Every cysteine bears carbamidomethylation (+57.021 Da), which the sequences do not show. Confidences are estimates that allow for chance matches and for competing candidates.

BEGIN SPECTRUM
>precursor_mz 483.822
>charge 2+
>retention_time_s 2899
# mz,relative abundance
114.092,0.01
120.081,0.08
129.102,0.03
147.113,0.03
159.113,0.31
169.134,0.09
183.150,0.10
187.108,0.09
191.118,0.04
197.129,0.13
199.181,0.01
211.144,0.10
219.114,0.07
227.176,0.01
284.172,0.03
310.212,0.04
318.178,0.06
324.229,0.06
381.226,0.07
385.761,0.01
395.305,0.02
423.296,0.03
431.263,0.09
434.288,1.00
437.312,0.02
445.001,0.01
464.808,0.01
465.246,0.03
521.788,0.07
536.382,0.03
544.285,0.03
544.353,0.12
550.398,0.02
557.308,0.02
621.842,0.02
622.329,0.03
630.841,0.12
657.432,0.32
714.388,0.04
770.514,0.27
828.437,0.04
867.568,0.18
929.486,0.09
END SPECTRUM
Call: VPILILGNK
Match confidence: high, 99%
Calculated monoisotopic mass: 965.6274 Da
Intensity explained: 67%
Bonds covered: 7 of 8
Residues whose order the peaks leave open: G7-N8
Peak labels:
y1-H2O	129.102
y1	147.113
a2	169.134
internal PI-CO	183.150
b2	197.129
internal IL-CO	199.181
internal PI	211.144
internal IL	227.176
b3	310.212
y3	318.178
internal PIL	324.229
y7++	385.761
a4	395.305
b4	423.296
y4	431.263
y8++	434.288
internal PILI	437.312
b5	536.382
internal PILIL	550.398
y6	657.432
y7	770.514
y8	867.568

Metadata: The sample material stems from Homo sapiens. MS/MS fragmentation: HCD.